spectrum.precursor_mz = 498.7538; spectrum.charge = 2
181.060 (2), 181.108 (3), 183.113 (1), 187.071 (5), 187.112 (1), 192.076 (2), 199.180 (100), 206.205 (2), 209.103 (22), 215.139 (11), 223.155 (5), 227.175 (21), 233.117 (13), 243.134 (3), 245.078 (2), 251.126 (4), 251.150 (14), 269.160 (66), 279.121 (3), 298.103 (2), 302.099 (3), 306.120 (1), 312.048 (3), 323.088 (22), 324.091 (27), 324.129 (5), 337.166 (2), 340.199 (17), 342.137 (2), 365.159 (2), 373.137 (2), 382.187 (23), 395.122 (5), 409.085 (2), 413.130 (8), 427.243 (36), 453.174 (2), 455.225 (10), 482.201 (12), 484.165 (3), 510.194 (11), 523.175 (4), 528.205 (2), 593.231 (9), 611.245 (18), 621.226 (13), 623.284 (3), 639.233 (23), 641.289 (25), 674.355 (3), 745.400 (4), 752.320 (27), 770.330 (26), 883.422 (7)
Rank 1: LLEGEDAHL, probability 99%
Modifications: none; Formula: C43H69N11O16; Monoisotopic mass: 995.4924 Da; Mass error: +0.7 ppm; Intensity explained: 58%; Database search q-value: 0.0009; Measured neutral mass: 995.493 Da; Stretches of unproven order: G4-E5, H8-L9
Peak annotations:
| m/z | ion |
|---|---|
| 269.160 | y2 |
| 340.199 | y3 |
| 455.225 | y4 |
| 641.289 | y6 |
| 770.330 | y7 |
| 883.422 | y8 |
| 227.175 | b2 |
| 251.150 | y2-H2O |
| 623.284 | y6-H2O |
| 752.320 | y7-H2O |
| 199.180 | a2 |
| 181.108 | internal AH-CO |
| 187.071 | internal EG |
| 209.103 | internal AH |
| 215.139 | internal LE-CO |
| 243.134 | internal LE |
| 245.078 | internal ED |
| 302.099 | internal GED |
| 324.129 | internal DAH |
| 373.137 | internal GEDA |
| 453.174 | internal EDAH |

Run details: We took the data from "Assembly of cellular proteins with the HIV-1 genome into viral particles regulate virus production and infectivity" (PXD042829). The analysed material came from Homo sapiens. Sample conditions: strain: SupT1; material: virion RNA interactome capture eluate (oligo(dT) capture of purified viral particles). Proteolytic enzyme: trypsin. Spectra from Q Exactive. Charge deconvolution was applied to those fragments whose charge was readable.